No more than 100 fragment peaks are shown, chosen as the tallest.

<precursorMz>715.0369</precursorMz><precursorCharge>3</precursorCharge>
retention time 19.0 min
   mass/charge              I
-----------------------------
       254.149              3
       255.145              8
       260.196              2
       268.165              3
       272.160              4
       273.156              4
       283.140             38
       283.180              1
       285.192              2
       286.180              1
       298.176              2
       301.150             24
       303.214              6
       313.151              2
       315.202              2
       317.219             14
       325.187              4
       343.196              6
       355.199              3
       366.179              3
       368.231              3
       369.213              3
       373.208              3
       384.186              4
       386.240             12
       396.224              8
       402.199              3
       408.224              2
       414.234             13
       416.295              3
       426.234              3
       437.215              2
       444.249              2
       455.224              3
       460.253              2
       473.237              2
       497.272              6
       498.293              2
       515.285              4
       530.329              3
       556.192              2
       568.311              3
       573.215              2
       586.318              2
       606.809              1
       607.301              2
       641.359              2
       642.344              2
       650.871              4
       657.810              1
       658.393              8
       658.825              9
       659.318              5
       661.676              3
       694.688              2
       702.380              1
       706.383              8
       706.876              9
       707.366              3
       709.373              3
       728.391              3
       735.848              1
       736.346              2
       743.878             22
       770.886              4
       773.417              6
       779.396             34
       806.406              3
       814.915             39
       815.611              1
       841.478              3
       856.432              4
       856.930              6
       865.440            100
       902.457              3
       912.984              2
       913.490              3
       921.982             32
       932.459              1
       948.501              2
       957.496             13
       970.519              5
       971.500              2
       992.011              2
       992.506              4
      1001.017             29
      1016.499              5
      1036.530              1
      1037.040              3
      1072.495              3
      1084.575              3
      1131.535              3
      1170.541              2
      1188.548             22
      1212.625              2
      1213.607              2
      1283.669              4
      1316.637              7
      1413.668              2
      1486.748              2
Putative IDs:
#1 AASAITAAGLKGDNEDQNVGIK [almost certain, 99%]
Chemical formula: C89H151N27O34 | Bonds covered: 18 of 21 | Neutral mass: 2142.089 Da
Fragment matches: y2 +IK at 260.20, y3 +G at 317.22, y5 +NV at 530.33, y6 +Q at 658.39, y7 +D at 773.42, y8 +E at 902.46, y9 +N at 1016.50, y10 +D at 1131.54, y11 +G at 1188.55, y12 +K at 1316.64, y12++ at 658.83, y14 +GL at 1486.75, y14++ at 743.88, y15++ +A at 779.40, y16++ +A at 814.92, y17++ +T at 865.44, y18++ +I at 921.98, y19++ +A at 957.50, y20++ +S at 1001.02, y21++ +A at 1036.53, b4 at 301.15, b5 +I at 414.23, b6 +T at 515.29, b7 +A at 586.32, y6-NH3 at 641.36, y11-H2O at 1170.54, y15-NH3++ at 770.89, y16-NH3++ at 806.41, y17-H2O++ at 856.43, y17-NH3++ at 856.93, y19-H2O++ at 948.50, y20-H2O++ at 992.01, y20-NH3++ at 992.51, b4-H2O at 283.14, b5-H2O at 396.22, b6-H2O at 497.27, b7-H2O at 568.31, a4 at 273.16, a5 at 386.24, internal-SAI-H2O at 254.15, internal-SAI at 272.16, internal-ASAI at 343.20, internal-SAIT at 373.21, y21++ isotope at 1037.04
Likely interfering peptide: ERLVTELENQAK, charge 2, m/z 715.39; its peaks: y4 at 460.25, y6 at 702.38, b6 at 728.39, b7 at 841.48, b8 at 970.52, b10 at 1212.63

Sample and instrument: The sample was digested using trypsin. MS2 spectra: HCD, acquired on Orbitrap Exploris 480.